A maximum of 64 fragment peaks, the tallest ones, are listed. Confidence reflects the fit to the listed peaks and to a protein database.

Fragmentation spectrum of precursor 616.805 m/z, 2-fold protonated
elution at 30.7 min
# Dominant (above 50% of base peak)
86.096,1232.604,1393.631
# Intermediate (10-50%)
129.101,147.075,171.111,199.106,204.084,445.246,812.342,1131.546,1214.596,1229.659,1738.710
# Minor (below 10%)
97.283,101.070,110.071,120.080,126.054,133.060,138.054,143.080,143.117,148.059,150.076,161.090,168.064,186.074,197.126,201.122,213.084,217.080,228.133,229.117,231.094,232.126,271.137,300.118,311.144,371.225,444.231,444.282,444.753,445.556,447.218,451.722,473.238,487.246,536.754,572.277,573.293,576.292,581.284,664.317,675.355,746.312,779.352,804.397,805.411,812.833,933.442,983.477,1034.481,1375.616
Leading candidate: TPTEEVKSEAAA 0.99
Calculated monoisotopic mass: 1231.5932 Da; Intensity explained: 17%; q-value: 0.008; From protein: PERMeable eggshell (perm-4, O44144); Species: Caenorhabditis elegans; Observed mass: 1231.595 Da
Interpreted peaks: y2 +AA = 161.090, y3 +A = 232.126, y6 +KSE = 576.292, y7 +V = 675.355, y8 +E = 804.397, y9 +E = 933.442, y10 +T = 1034.481, y11 +P = 1131.546, b2 +TP = 199.106, b10 2+ = 536.754, b11 2+ +A = 572.277, y2-H2O = 143.080, b9-H2O = 983.477, a2 = 171.111

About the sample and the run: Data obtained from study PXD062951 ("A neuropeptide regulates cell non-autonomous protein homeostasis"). Sample from Caenorhabditis elegans. The study asks how activating the endoplasmic reticulum unfolded protein response in glia signals to peripheral tissues in C. elegans, and which neuropeptides are involved. Endogenous neuropeptides were profiled in day 2 adult worms from different strains, with ten replicates per strain, alongside genetic screens that pointed to FLP-17. No protease digestion was performed before the peptides were measured. MS used: Q Exactive.